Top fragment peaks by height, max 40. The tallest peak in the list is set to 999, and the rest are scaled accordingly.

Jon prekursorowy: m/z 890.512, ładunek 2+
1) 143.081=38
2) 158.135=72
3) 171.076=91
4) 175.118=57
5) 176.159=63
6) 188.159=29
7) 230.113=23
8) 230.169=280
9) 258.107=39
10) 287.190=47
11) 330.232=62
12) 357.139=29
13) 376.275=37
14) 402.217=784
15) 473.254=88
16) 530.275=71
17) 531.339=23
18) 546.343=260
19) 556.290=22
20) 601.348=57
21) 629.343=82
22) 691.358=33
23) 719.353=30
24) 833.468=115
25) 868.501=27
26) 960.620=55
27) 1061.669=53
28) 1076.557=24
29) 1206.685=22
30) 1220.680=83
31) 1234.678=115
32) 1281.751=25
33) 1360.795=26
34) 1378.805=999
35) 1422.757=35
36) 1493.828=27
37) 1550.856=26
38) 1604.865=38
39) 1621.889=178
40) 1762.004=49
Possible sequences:
1. (+229.16)-GDPGYTGK(+229.16)P(+15.99)GK(+229.16) (75%)
Measured neutral mass: 1779.009 Da
Peak identities: 143.081 -> internal P(+15.99)G-28 | 171.076 -> internal P(+15.99)G | 230.169 -> intact tag | 287.190 -> b1 | 376.275 -> y1 | 402.217 -> b2 | 531.339 -> y6^2+ | 546.343 -> y3 | 556.290 -> b4 | 691.358 -> a5 | 719.353 -> b5 | 833.468 -> internal PGYTGK(+229.16) | 960.620 -> y5 | 1061.669 -> y6 | 1206.685 -> a8 | 1234.678 -> b8 | 1281.751 -> y8 | 1360.795 -> y9-18 | 1378.805 -> y9 | 1493.828 -> y10

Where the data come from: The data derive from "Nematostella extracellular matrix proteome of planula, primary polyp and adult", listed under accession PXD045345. Sample species: Nematostella vectensis. Sample conditions: material: decellularized mesoglea (extracellular matrix). Peptides were generated by digestion with trypsin. The mass spectrometer used for acquisition was Q Exactive.